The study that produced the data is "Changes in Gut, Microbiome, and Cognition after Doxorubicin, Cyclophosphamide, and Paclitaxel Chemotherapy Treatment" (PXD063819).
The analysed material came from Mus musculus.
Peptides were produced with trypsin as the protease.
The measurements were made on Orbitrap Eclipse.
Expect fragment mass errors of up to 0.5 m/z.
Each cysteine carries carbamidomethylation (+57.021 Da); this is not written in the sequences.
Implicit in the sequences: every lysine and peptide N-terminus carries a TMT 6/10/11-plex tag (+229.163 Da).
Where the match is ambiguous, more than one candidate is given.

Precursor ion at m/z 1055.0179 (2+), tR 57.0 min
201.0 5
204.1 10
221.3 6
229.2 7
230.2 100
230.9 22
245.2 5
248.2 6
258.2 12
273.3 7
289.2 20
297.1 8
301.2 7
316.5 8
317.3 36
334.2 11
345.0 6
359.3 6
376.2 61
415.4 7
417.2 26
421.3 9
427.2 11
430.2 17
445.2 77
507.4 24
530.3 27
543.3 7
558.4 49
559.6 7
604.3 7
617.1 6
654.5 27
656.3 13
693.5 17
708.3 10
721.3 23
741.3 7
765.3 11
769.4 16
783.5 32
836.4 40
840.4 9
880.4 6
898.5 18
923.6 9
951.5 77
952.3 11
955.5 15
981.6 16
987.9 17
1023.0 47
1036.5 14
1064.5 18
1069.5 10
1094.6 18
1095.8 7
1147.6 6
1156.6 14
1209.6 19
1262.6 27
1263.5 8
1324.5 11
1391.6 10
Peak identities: 376.2 (y1); 507.4 (y2); 654.5 (y3); 783.5 (y4); 898.5 (y5); 317.3 (b1); 445.2 (b2); 558.4 (b3); 721.3 (b4); 836.4 (b5); 951.5 (b6); 1064.5 (b7); 359.3 (y1-NH3); 765.3 (y4-H2O); 880.4 (y5-H2O); 427.2 (b2-H2O); 289.2 (a1); 417.2 (a2); 530.3 (a3); 952.3 (b6 13C)
Call: SQLYDDLM[+15.9949]DEFMK
Confidence: 0.99
PTMs: oxidation on M8 | Elemental formula: C87[13C]8H147N17[15N]2O30S2 | Precursor mass error: +0.0 ppm | Share of listed intensity explained: 50% | Backbone bonds with an ion: 12 of 12 | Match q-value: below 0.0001 | Observed mass: 2108.021 Da | Residues the ladder does not order: none